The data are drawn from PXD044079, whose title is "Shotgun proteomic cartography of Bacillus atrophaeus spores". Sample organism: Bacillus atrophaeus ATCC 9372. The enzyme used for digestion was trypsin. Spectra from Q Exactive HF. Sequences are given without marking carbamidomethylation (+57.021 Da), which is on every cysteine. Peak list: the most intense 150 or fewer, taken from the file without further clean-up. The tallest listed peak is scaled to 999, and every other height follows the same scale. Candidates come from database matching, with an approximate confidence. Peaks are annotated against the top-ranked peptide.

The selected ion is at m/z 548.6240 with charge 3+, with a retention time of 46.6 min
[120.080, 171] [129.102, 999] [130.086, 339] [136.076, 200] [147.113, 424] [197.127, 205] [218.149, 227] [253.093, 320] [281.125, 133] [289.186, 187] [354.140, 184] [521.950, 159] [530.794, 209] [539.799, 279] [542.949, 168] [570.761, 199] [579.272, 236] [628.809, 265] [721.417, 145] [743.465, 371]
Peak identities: y1 147.113, y2 218.149, y3 289.186, y7 721.417, b9++ 579.272, b10++ 628.809, y1-H2O 129.102, y1-NH3 130.086, b9-NH3++ 570.761, prec-NH3+++ 542.949, immonium F 120.080, immonium Y 136.076
Possible sequences: {"KM[Oxidation]DRFTQYAVVAAK": "90%"}
Modified residues: oxidation on M2
Chemical formula: C73H118N20O21S
Calculated monoisotopic mass: 1642.8501 Da
Error: +0.0 ppm
From protein: 3-oxoacyl-[acyl-carrier-protein] synthase 2 (BATR1942_03300, A0ABM5LV39)
Protein positions: 70-83
Taxon: Bacillus atrophaeus